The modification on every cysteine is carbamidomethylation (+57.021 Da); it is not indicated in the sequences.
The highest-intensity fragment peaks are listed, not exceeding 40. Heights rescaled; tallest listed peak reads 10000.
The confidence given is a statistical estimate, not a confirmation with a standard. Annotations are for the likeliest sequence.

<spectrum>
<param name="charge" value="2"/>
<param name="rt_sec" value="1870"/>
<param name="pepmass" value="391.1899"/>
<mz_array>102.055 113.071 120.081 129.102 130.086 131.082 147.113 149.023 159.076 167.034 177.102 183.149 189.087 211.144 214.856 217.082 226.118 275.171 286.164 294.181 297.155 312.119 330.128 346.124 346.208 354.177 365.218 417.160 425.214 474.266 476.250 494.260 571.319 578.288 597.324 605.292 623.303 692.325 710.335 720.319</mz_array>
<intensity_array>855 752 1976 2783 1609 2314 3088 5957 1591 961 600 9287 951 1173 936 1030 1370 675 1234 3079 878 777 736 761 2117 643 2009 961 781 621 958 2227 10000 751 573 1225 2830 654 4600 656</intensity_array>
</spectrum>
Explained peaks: 102.055 [Imm-E]; 120.081 [Imm-F]; 129.102 [y1-H2O]; 130.086 [y1-NH3]; 131.082 [a2]; 147.113 [y1]; 159.076 [b2]; 294.181 [y2]; 312.119 [int. EEA-H2O]; 330.128 [int. EEA]; 346.124 [int. SEE]; 365.218 [y3]; 417.160 [b4]; 476.250 [y4-H2O]; 494.260 [y4]; 605.292 [y5-H2O]; 623.303 [y5]; 692.325 [y6-H2O]; 710.335 [y6]
Proposed peptide: ASEEAFK - almost certain, 99%
Precursor error: -0.2 ppm
Explained intensity: 46%
Backbone bonds with an ion: 6 of 6
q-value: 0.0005
Protein match: Quinone-reactive Ni/Fe-hydrogenase large chain (NAMH_0575, B9L8N3)
Neutral mass: 780.365 Da
Residues whose order the peaks leave open: none

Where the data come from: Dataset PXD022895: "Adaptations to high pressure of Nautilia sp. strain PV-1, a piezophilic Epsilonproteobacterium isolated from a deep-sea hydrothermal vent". The sample derives from Nautilia sp. PV-1. Recorded for this sample: strain: PV-1; material: cells; genome: NZ_CP026530. Digestion: trypsin. MS/MS acquired on Q Exactive HF.